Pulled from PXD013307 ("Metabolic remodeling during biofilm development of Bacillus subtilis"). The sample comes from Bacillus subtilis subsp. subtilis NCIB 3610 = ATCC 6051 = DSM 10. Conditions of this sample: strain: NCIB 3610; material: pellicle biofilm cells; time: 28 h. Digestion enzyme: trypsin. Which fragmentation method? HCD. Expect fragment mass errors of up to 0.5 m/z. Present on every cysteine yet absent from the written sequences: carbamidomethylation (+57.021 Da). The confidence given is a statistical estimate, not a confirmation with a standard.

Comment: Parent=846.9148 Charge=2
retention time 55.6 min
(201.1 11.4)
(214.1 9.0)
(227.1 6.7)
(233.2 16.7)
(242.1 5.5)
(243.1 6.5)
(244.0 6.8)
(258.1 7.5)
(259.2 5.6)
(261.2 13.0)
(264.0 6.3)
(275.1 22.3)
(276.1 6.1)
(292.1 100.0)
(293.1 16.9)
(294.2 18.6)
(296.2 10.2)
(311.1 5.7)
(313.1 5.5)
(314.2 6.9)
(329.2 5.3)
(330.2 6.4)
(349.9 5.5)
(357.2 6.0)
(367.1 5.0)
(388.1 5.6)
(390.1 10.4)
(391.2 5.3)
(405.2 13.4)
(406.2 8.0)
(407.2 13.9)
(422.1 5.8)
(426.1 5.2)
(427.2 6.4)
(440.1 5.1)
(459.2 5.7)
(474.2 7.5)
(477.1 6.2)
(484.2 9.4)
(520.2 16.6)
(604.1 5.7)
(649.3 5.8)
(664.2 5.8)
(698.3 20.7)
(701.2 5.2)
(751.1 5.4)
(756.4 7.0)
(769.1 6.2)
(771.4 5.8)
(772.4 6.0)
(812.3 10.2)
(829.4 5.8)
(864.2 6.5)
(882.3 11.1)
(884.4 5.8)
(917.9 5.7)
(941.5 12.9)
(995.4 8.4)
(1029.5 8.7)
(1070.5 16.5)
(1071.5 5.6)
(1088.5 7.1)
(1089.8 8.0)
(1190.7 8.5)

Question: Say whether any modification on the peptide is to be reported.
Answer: Modifications to report: none.

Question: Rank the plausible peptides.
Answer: {"YQLSMEEYELLFK": 0.99}

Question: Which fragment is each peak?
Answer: 264.0 = a2 | 275.1 = b2-NH3 | 292.1 = b2 | 294.2 = y2 | 388.1 = b3-NH3 | 390.1 = y3-NH3 | 405.2 = b3 | 407.2 = y3 | 474.2 = b4-H2O | 520.2 = y4 | 649.3 = y5 | 812.3 = y6 | 864.2 = b7-NH3 | 941.5 = y7 | 1070.5 = y8 | 1071.5 = y8 isotope

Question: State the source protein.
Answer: Polyketide biosynthesis 3-hydroxy-3-methylglutaryl-ACP synthase PksG (pksG, P40830), residues 360 to 372.

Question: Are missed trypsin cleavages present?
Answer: None present.

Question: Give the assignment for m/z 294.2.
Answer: What appears at m/z 294.2 is y2, namely the last 2 residues (FK), charge 1+.